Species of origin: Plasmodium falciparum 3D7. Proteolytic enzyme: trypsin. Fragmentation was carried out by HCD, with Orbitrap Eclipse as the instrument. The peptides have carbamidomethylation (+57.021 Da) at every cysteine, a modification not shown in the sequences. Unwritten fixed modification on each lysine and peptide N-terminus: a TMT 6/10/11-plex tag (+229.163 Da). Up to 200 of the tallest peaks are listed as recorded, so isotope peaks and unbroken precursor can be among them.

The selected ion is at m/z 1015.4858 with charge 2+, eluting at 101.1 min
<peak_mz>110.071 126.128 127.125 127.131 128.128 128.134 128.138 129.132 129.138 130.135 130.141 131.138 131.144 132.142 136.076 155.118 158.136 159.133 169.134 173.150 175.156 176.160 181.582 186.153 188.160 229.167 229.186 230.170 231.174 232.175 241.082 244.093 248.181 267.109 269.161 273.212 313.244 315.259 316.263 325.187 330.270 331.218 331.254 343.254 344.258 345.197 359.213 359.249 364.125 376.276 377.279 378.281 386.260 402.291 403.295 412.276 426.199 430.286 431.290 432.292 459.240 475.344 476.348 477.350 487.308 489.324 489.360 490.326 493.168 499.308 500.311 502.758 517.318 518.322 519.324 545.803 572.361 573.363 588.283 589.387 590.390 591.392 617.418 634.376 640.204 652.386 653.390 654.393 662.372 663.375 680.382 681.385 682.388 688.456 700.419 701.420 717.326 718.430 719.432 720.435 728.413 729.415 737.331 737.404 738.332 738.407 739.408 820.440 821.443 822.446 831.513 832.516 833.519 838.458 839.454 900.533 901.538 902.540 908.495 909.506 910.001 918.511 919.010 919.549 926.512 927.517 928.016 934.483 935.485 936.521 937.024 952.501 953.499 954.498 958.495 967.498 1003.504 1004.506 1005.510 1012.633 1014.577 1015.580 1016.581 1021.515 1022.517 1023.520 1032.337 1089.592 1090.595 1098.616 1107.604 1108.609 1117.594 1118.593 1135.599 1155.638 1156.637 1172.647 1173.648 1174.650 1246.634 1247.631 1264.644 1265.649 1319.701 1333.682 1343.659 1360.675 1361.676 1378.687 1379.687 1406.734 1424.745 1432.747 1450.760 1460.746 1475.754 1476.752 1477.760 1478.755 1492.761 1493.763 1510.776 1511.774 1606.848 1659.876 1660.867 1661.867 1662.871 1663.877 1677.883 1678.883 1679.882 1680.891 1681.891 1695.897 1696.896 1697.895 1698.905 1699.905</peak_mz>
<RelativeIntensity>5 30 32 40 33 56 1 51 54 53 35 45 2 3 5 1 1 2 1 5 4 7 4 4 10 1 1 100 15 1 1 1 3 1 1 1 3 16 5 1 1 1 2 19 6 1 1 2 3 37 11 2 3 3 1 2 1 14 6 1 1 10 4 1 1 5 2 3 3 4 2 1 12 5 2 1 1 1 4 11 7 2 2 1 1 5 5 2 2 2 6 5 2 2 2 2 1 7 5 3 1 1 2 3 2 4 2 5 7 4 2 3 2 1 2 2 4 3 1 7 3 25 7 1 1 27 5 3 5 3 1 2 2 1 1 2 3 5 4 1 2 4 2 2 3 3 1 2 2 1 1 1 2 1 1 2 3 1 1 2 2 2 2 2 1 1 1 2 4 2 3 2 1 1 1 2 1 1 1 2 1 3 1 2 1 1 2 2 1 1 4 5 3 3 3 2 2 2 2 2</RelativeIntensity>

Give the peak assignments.
| m/z | ion |
|---|---|
| 376.276 | y1 |
| 475.344 | y2 |
| 589.387 | y3 |
| 718.430 | y4 |
| 831.513 | y5 |
| 343.254 | b1 |
| 430.286 | b2 |
| 517.318 | b3 |
| 680.382 | b4 |
| 737.404 | b5 |
| 359.249 | y1-NH3 |
| 572.361 | y3-NH3 |
| 700.419 | y4-H2O |
| 900.533 | y6-H3PO4 |
| 412.276 | b2-H2O |
| 499.308 | b3-H2O |
| 662.372 | b4-H2O |
| 820.440 | b6-H3PO4 |
| 934.483 | b7-H3PO4 |
| 315.259 | a1 |
| 402.291 | a2 |
| 489.324 | a3 |
| 652.386 | a4 |
| 136.076 | Imm-Y |
| 230.170 | intact tag |
| 126.128 | tag reporter |
| 127.125 | tag reporter |
| 127.131 | tag reporter |
| 128.128 | tag reporter |
| 128.134 | tag reporter |
| 128.138 | tag reporter |
| 129.132 | tag reporter |
| 129.138 | tag reporter |
| 130.135 | tag reporter |
| 130.141 | tag reporter |
| 131.138 | tag reporter |
| 131.144 | tag reporter |
| 132.142 | tag reporter M+1 |
| 231.174 | intact tag M+1 |
| 232.175 | intact tag M+2 |
| 316.263 | a1 M+1 |
| 344.258 | b1 M+1 |
| 377.279 | y1 M+1 |
| 378.281 | y1 M+2 |
| 403.295 | a2 M+1 |
| 431.290 | b2 M+1 |
| 432.292 | b2 M+2 |
| 476.348 | y2 M+1 |
| 477.350 | y2 M+2 |
| 490.326 | a3 M+1 |
| 500.311 | b3-H2O M+1 |
| 518.322 | b3 M+1 |
| 519.324 | b3 M+2 |
| 573.363 | y3-NH3 M+1 |
| 590.390 | y3 M+1 |
| 591.392 | y3 M+2 |
| 681.385 | b4 M+1 |
| 682.388 | b4 M+2 |
| 719.432 | y4 M+1 |
| 720.435 | y4 M+2 |

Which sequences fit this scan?
LSSYGT(+79.97)NS(+79.97)IENVK
Probability correct: 0.99
Other candidates: -